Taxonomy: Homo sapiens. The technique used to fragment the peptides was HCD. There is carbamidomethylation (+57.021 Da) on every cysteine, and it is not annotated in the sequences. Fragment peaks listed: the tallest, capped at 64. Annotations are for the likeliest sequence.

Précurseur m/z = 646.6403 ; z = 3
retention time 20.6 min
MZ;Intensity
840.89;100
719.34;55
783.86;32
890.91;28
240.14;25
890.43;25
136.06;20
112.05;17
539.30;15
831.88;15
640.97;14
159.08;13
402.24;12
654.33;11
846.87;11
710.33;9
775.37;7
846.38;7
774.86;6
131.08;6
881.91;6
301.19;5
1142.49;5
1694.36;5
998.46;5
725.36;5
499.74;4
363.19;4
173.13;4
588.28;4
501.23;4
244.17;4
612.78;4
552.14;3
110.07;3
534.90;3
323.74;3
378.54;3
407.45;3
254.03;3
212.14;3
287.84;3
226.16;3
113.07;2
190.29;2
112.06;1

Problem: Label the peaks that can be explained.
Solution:
840.89: y16 2+
719.34: y14 2+
783.86: y15 2+
240.14: b3-H2O
890.43: y17 2+
539.30: y5
831.88: y16-H2O 2+
640.97: prec-NH3 3+
159.08: b2
402.24: y4
654.33: y6
710.33: y14-H2O 2+
775.37: y15-NH3 2+
774.86: y15-H2O 2+
131.08: a2
881.91: y17-NH3 2+
301.19: y3
1142.49: b11
998.46: y10
725.36: y7
499.74: y10 2+
363.19: y7 2+
501.23: b5
244.17: y2
612.78: y12 2+
110.07: imm H
226.16: y2-H2O

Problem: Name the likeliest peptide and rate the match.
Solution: GTVNEGRPESDAADHTGPK (prob. 99%)

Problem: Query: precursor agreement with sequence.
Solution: Since the calculated m/z is 646.6364, the error works out to +6.0 ppm.